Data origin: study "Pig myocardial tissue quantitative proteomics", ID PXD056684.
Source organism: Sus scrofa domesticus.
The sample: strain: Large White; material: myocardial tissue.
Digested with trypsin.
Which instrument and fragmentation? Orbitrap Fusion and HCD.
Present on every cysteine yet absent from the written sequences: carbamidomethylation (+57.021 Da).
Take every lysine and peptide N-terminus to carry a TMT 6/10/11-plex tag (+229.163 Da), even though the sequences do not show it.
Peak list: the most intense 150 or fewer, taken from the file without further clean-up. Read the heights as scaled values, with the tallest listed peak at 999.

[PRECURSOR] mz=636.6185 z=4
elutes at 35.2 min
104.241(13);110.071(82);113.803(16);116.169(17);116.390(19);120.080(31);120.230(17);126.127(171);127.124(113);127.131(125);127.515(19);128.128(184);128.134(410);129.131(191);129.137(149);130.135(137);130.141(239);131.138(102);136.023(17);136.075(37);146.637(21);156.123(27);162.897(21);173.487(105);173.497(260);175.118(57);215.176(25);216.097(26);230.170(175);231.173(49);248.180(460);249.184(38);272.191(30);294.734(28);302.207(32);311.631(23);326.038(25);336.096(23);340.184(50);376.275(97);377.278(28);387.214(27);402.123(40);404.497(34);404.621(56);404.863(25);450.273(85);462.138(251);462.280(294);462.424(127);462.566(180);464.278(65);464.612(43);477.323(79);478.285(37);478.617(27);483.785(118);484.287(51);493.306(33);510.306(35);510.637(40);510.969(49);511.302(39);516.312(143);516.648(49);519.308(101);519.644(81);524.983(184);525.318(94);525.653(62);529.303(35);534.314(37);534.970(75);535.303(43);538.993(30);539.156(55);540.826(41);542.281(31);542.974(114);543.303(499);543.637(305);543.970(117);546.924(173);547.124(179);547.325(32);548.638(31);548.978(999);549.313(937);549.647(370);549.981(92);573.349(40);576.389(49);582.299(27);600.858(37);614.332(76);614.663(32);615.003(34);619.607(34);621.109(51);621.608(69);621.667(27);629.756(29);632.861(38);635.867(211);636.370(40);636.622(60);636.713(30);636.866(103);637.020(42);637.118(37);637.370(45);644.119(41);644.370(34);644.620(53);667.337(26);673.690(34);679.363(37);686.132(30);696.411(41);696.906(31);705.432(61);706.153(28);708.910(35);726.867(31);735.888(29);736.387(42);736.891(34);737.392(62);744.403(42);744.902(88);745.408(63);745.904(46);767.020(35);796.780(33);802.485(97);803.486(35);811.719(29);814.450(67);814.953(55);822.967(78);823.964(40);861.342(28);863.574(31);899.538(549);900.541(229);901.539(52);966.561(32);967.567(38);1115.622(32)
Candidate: TKYDRPGRPDPPEVTK [secure]
PTMs: only the fixed ones | Monoisotopic mass: 2542.4476 Da | Explained intensity: 47% | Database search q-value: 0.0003 | Observed mass: 2542.445 Da | Residues the ladder does not order: T1-D4, R5-R8
Peak labels:
reporter: 126.127
reporter: 127.124
reporter: 127.131
reporter: 128.128
reporter: 128.134
reporter: 129.131
reporter: 129.137
reporter: 130.135
reporter: 130.141
reporter: 131.138
Imm-Y: 136.075
whole tag: 230.170
whole tag iso1: 231.173
y1: 376.275
y1 iso1: 377.278
y6++: 450.273
y2: 477.323
b8+++: 478.285
b8+++ iso1: 478.617
b4++: 483.785
b4++ iso1: 484.287
b9+++: 510.637
b9+++ iso1: 510.969
b9+++ iso2: 511.302
b10+++: 548.978
b10+++ iso1: 549.313
b10+++ iso2: 549.647
b10+++ iso3: 549.981
y3: 576.389
prec++++: 636.622
y4: 705.432
y5: 802.485
y5 iso1: 803.486
b10-NH3++: 814.450
b10-NH3++ iso1: 814.953
b10++: 822.967
y6: 899.538
y6 iso1: 900.541
y6 iso2: 901.539
b4: 966.561
b4 iso1: 967.567